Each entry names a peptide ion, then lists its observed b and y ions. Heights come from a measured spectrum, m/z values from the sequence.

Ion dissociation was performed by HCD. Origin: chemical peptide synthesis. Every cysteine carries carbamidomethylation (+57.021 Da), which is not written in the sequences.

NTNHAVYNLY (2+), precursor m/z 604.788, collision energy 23
182.08	320	y1
216.10	20	b2
295.17	220	y2
400.69	20	b7^2
409.21	40	y3
457.71	430	b8^2
467.20	20	b4
514.25	350	b9^2
538.24	70	b5
572.27	50	y4
637.31	380	b6
800.37	240	b7
914.41	999	b8
993.48	20	y8
1027.50	390	b9

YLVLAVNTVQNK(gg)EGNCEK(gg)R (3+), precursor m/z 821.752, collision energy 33
175.12	130	y1
277.15	999	b2
376.22	280	b3
417.26	130	y2
489.31	40	b4
546.30	50	y3
560.34	30	b5
624.79	30	y8^2
681.81	40	y9^2
706.33	120	y4
745.84	50	y10^2
795.38	110	y11^2
820.37	90	y5
845.90	100	y12^2
877.39	460	y6
902.92	140	y13^2
952.46	110	y14^2
987.97	140	y15^2
1006.44	390	y7
1044.52	100	y16^2
1094.05	50	y17^2
1248.57	160	y8
1362.62	280	y9
1490.68	270	y10
1589.74	50	y11
1690.79	40	y12
1804.84	40	y13

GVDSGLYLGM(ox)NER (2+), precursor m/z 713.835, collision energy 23
175.12	60	y1
359.16	230	b4
416.18	50	b5
418.20	70	y3
529.26	290	b6
565.24	100	y4
622.26	829	y5
685.32	260	y12^2
692.33	260	b7
735.35	619	y6
805.41	190	b8
862.43	40	b9
898.41	999	y7
1009.47	50	b10
1011.49	70	y8
1068.51	300	y9